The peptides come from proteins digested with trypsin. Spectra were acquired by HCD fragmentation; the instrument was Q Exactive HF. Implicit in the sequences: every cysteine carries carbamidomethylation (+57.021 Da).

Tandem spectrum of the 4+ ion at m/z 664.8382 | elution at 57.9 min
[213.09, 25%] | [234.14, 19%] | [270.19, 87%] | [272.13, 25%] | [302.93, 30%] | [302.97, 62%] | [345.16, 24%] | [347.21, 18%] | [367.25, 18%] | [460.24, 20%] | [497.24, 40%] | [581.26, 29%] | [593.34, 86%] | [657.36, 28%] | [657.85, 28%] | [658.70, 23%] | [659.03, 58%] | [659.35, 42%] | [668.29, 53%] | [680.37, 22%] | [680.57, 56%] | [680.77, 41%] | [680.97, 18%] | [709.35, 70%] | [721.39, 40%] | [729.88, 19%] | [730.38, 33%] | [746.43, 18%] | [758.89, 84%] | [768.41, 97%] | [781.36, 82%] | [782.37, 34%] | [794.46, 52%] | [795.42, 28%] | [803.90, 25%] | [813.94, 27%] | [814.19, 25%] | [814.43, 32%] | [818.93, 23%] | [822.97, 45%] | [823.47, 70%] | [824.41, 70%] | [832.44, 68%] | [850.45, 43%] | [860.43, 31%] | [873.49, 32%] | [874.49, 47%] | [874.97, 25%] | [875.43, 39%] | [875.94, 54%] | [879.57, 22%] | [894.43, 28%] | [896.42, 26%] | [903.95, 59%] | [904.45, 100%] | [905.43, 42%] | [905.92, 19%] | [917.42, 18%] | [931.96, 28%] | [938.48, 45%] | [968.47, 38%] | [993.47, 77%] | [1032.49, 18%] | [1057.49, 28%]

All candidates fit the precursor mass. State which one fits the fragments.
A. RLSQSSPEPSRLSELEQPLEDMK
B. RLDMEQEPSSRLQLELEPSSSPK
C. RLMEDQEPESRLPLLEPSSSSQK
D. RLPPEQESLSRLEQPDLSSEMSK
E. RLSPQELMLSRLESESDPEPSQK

Option D, RLPPEQESLSRLEQPDLSSEMSK. b and y ions that find a matching peak: 3 for A, 1 for B, 2 for C, 19 for D and 1 for E.

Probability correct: 0.99
Fragment matches: y(2) = 234.14; y(5) = 581.26; y(6) = 668.29; y(8) = 896.42; y(9) = 993.47; y(9)++ = 497.24; y(14)++ = 803.90; y(15)++ = 860.43; y(16)++ = 903.95; y(17)++ = 968.47; y(18)++ = 1032.49; b(2) = 270.19; b(3) = 367.25; b(5) = 593.34; b(6) = 721.39; b(7) = 850.45; b(13)++ = 768.41; b(14)++ = 832.44; b(16)++ = 938.48; b(8)-H2O++ = 460.24; y(16)++ isotope = 904.45